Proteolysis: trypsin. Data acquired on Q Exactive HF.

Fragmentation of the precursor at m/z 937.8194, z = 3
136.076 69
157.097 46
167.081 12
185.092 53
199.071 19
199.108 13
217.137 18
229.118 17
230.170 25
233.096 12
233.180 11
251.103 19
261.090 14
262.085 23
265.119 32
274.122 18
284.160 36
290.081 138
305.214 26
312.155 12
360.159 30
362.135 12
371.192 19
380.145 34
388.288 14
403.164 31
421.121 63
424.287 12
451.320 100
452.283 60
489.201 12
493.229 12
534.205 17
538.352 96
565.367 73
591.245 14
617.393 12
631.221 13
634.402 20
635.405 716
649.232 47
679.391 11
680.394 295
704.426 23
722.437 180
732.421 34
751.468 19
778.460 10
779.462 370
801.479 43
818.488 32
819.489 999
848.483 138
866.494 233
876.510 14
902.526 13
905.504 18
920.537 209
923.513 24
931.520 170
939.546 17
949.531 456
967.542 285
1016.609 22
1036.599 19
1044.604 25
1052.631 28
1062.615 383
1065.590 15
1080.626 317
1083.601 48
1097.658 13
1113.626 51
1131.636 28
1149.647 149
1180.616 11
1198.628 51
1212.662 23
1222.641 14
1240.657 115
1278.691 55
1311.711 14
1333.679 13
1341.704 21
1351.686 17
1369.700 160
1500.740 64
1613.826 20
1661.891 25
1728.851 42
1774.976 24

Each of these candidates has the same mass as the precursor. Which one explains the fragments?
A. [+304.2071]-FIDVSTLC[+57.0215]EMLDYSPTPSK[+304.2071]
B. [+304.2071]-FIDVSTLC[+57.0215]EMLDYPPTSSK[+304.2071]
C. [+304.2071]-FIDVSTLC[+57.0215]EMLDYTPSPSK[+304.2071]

Option C, [+304.2071]-FIDVSTLC[+57.0215]EMLDYTPSPSK[+304.2071].

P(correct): 99%
Matched peaks: 819.49: y5; 635.41: y3; 949.53: b6-H2O; 1062.62: b7-H2O; 779.46: b4; 1080.63: b7; 680.39: b3; 967.54: b6; 866.49: b5; 920.54: y6; 722.44: y4; 1369.70: b9; 848.48: b5-H2O; 290.08: int. C[+57.0215]E; 1240.66: b8; 451.32: y1; 538.35: y2; 565.37: b2; 136.08: Imm-Y; 1500.74: b10; 421.12: int. C[+57.0215]EM; 452.28: b1; 185.09: int. PS; 1198.63: y8; 1083.60: y7; 157.10: int. PS-CO; 801.48: y5-H2O; 1728.85: b12; 380.15: int. DYT; 265.12: int. YT; 403.16: int. LC[+57.0215]E; 360.16: int. MLD; 1052.63: a7; 305.21: cleaved tag; 1212.66: a8; 262.09: int. C[+57.0215]E-CO; 704.43: y4-H2O; 1341.70: a9; 1613.83: b11; 751.47: a4; 274.12: int. LC[+57.0215]; 534.21: int. LC[+57.0215]EM; 939.55: a6; 229.12: int. ID; 1351.69: b9-H2O; 1065.59: y7-H2O; 261.09: int. EM; 1311.71: y9; 1222.64: b8-H2O; 902.53: y6-H2O; 199.11: int. TP; 424.29: a1; 167.08: int. PS-H2O; 493.23: int. LDYT; 617.39: y3-H2O; 362.14: int. DYT-H2O; 233.10: int. EM-CO; 489.20: int. EMLD; 1180.62: y8-H2O